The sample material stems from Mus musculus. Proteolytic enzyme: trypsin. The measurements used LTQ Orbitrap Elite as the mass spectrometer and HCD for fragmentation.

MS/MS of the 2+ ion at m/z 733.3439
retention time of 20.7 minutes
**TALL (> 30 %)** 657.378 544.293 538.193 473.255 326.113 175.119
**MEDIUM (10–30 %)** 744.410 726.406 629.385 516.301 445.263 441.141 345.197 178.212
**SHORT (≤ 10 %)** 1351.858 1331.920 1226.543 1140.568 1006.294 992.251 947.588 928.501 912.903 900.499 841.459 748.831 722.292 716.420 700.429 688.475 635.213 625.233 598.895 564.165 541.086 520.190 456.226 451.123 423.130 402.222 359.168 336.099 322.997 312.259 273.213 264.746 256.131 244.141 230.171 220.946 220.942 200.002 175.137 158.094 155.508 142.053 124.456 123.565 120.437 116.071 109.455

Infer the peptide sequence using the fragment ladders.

Precursor: m/z 733.3439; charge: 2+; neutral mass: 1464.673 Da.

y ions in order from the C-terminus, measured from water plus a proton (19.018):
y1 175.119: +156.101 = R
y2 326.113: +150.994 = C(+47.98)
y3 441.141: +115.028 = D
y4 538.193: +97.052 = P
y5 625.233: +87.040 = S
The last y ion falls 840.45 short of MH+, which corresponds to a gap, not read here

b series read N-terminus first; origin at a proton (1.007):
b1 345.197: +344.190 = D with the terminal +229.16
b2 402.222: +57.025 = G
b3 473.255: +71.033 = A
b4 544.293: +71.038 = A
b5 657.378: +113.085 = L/I
b6 744.410: +87.032 = S
b7 841.459: +97.049 = P
b8 928.501: +87.042 = S
b10 1140.568: +212.067 = a gap (could be D + P, in either order)
From the last b ion to the whole peptide (MH+, less water): 307.10 = a gap (could be C(+57.02) + F, in either order)

Record: peptide (+229.16)-DGAALSPSPDC(+47.98)R, matched; mass 1464.672 Da, calculated. The ladders do not distinguish L from I.

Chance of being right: 0.90
What each peak is:
ion	m/z
y1-NH3	158.094
y1	175.119
whole tag	230.171
y2	326.113
b1	345.197
b2	402.222
y3-H2O	423.130
y3	441.141
a3	445.263
b3	473.255
a4	516.301
y4-H2O	520.190
y4	538.193
b4	544.293
y5	625.233
a5	629.385
b5	657.378
a6	716.420
b6-H2O	726.406
b6	744.410
b7	841.459
a8	900.499
b8	928.501
b10	1140.568